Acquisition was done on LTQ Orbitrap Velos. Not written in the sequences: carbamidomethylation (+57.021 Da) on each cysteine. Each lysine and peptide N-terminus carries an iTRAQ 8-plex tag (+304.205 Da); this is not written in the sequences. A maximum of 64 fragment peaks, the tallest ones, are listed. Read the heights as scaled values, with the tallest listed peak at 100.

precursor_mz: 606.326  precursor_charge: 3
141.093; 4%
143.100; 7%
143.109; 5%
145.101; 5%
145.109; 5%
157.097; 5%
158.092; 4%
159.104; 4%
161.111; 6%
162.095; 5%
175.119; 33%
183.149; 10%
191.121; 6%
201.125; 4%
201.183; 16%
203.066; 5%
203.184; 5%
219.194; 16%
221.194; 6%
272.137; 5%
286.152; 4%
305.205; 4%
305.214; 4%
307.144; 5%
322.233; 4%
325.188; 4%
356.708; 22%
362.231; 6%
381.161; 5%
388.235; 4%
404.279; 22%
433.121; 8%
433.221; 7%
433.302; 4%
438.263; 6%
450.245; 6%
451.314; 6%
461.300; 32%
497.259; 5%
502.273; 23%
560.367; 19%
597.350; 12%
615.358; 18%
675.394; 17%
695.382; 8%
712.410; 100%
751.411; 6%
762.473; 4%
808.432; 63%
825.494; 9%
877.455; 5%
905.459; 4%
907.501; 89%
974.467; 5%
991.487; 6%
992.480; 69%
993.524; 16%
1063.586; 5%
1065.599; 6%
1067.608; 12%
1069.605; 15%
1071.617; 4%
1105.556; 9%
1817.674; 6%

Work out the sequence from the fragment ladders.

The neutral mass calculated from the precursor m/z 606.326 and charge 3+ is 1815.956 Da.

y series, read from the C-terminus, beginning at water plus a proton (19.018):
y1 175.119: +156.101 = R
y3 388.235: +213.116 = a gap consistent with G + R, or N + V
y4 502.273: +114.038 = N
y5 615.358: +113.085 = L/I
y6 712.410: +97.052 = P
y7 825.494: +113.084 = L/I
From the final y ion to the whole peptide (MH+): 991.47 = an open gap

b series (read from the N-terminus; start 1.007, a proton):
b1 362.231: +361.224 = G with the terminal +304.21
b2 461.300: +99.069 = V
b3 560.367: +99.067 = V
b4 675.394: +115.027 = D
b6 877.455: +202.061 = a gap consistent with A + M, or D + S
b7 992.480: +115.025 = D
b8 1105.556: +113.076 = L/I

These singly charged ions give only part of the sequence: GVVD(202.061 Da)DLPLN(213.116 Da)R. Any L could be I.

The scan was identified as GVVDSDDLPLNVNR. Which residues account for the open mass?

SD weighs 202.059, for the gap of 202.061.
VN weighs 213.111, for the gap of 213.116.
The whole peptide comes to 1815.963 Da, against 1815.956 measured.

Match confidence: 0.99
Peak labels: 158.092 is y1-17, 175.119 is y1, 203.066 is DS internal, 272.137 is y2-17, 305.214 is whole tag, 325.188 is PLN internal, 356.708 is y6^2, 362.231 is b1, 388.235 is y3, 433.121 is DSDD internal, 433.302 is a2, 438.263 is LPLN internal, 461.300 is b2, 502.273 is y4, 560.367 is b3, 615.358 is y5, 675.394 is b4, 695.382 is y6-17, 712.410 is y6, 825.494 is y7, 877.455 is b6, 974.467 is b7-18, 992.480 is b7, 1105.556 is b8